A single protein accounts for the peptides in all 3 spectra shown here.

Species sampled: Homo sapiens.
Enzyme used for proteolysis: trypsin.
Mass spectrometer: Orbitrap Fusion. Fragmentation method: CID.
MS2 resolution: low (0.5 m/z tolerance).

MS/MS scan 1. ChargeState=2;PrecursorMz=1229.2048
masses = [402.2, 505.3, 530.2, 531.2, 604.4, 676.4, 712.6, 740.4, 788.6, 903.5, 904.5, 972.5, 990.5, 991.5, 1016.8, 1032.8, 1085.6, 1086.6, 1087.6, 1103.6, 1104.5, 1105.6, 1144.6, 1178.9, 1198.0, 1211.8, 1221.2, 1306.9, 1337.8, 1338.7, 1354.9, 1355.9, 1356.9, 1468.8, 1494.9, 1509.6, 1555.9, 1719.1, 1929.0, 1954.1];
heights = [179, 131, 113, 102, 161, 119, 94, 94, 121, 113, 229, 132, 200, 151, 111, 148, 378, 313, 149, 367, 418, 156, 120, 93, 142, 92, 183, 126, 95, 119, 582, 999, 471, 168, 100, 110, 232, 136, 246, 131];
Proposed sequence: [+229.1629]-GDQPLYSIPIENILAVEK[+229.1629] [0.99]
Interpreted peaks: 505.3 (y2), 604.4 (y3), 788.6 (y5), 1144.6 (y8), 1354.9 (y10), 402.2 (b2), 530.2 (b3), 740.4 (b5), 903.5 (b6), 990.5 (b7), 1103.6 (b8), 1337.8 (y10-NH3), 972.5 (b7-H2O), 1085.6 (b8-H2O), 712.6 (a5), 991.5 (b7 isotope), 1086.6 (b8-H2O isotope)

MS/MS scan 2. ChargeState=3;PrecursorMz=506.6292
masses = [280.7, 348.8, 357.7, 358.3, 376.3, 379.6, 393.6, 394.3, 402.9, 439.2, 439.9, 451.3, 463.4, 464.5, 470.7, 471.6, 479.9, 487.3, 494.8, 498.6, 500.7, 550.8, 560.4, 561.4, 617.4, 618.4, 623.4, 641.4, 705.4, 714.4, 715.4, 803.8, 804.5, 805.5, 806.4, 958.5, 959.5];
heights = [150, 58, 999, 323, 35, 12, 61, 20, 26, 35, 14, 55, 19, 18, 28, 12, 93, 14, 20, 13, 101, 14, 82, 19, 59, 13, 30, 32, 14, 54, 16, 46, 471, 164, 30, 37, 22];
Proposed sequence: [+229.1629]-NLPSYPGPSK[+229.1629] [0.99]
Interpreted peaks: 376.3 (y1), 560.4 (y3), 280.7 (y3²⁺), 617.4 (y4), 714.4 (y5), 357.7 (y5²⁺), 641.4 (b4), 804.5 (b5), 402.9 (b5²⁺), 451.3 (b6²⁺), 958.5 (b7), 479.9 (b7²⁺), 348.8 (y5-H2O²⁺), 623.4 (b4-H2O), 470.7 (b7-H2O²⁺), 500.7 (precursor-H2O³⁺), 561.4 (y3 isotope), 618.4 (y4 isotope), 715.4 (y5 isotope), 805.5 (b5 isotope), 959.5 (b7 isotope)

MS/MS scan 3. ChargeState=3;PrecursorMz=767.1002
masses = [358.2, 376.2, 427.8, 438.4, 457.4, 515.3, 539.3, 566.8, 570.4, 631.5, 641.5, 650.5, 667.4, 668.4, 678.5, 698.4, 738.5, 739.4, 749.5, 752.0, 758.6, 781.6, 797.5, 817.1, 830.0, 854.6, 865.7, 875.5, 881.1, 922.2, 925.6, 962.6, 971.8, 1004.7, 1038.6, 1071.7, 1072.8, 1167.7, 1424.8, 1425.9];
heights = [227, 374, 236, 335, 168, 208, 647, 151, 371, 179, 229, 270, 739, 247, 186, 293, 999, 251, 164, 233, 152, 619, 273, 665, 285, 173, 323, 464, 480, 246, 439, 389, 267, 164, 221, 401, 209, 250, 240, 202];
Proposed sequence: [+229.1629]-QVIAGVGALEQEHAQYK[+229.1629] [0.99]
Interpreted peaks: 376.2 (y1), 539.3 (y2), 667.4 (y3), 738.5 (y4), 875.5 (y5), 438.4 (y5²⁺), 1004.7 (y6), 566.8 (y7²⁺), 631.5 (y8²⁺), 752.0 (y11²⁺), 830.0 (y13²⁺), 865.7 (y14²⁺), 922.2 (y15²⁺), 971.8 (y16²⁺), 358.2 (b1), 457.4 (b2), 570.4 (b3), 641.5 (b4), 698.4 (b5), 797.5 (b6), 854.6 (b7), 427.8 (b7²⁺), 925.6 (b8), 1038.6 (b9), 1167.7 (b10), 1424.8 (b12), 781.6 (b13²⁺), 817.1 (b14²⁺), 881.1 (b15²⁺), 962.6 (b16²⁺), 650.5 (y3-NH3), 668.4 (y3 isotope), 739.4 (y4 isotope), 1425.9 (b12 isotope)

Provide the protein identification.
Ras GTPase-activating protein 3 (RASA3, Q14644).

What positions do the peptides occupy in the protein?
NLPSYPGPSK (23-32), GDQPLYSIPIENILAVEK (617-634), QVIAGVGALEQEHAQYK (782-798).

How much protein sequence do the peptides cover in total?
5%, that is 45 of 834 residues.